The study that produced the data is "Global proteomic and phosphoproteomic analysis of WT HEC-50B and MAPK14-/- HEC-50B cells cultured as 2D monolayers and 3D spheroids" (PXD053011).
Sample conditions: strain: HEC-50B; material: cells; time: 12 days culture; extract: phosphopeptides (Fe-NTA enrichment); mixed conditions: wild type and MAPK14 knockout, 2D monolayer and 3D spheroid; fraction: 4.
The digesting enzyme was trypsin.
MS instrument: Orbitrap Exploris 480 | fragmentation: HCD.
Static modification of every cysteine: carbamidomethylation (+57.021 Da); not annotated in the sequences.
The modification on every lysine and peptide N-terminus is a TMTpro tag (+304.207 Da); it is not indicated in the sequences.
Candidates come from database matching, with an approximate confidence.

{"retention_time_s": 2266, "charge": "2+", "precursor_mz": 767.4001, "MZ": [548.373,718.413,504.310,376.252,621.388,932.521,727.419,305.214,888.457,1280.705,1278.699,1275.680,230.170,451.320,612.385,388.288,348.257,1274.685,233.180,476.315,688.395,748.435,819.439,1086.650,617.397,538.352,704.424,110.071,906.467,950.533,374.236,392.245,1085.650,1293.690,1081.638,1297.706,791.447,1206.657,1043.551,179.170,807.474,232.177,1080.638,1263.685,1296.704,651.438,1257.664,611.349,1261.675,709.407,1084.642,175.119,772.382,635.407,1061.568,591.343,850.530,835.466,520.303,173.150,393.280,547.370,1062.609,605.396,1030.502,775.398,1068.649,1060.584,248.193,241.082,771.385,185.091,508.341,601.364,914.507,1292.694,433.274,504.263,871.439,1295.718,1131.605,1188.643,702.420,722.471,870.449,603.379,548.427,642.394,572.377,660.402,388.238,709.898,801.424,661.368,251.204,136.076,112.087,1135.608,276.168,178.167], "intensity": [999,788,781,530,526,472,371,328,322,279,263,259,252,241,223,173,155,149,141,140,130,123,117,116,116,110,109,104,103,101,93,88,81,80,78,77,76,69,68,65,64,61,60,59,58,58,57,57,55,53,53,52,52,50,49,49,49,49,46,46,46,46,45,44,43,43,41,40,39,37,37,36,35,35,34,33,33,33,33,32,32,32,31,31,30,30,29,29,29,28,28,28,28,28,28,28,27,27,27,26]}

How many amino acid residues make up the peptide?
8 residues in total.

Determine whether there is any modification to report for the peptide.
Yes, as follows: phosphorylation on S6.

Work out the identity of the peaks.
451.320 is y1 +K; 548.373 is y2 +P; 1030.502 is y6; 376.252 is b1 +A; 504.310 is b2 +Q; 601.364 is b3 +P; 688.395 is b4 +S; 819.439 is b5 +M; 617.397 is y3-H3PO4; 748.435 is y4-H3PO4; 835.466 is y5-H3PO4; 932.521 is y6-H3PO4; 1060.584 is y7-H3PO4; 801.424 is b5-H2O; 888.457 is b6-H3PO4; 348.257 is a1; 476.315 is a2; 660.402 is a4; 718.413 is precursor-H3PO4++; 185.091 is internal-PS; 305.214 is tag ion

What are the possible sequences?
AQPSMS[Phospho]PK
Reliability: very high, 99%
Other possibilities: none

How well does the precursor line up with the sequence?
The theoretical value, m/z 767.4032, yields a relative error of -4.1 ppm.

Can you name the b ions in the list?
b1, b2, b3, b4 and b5.

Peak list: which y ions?
y1, y2 and y6.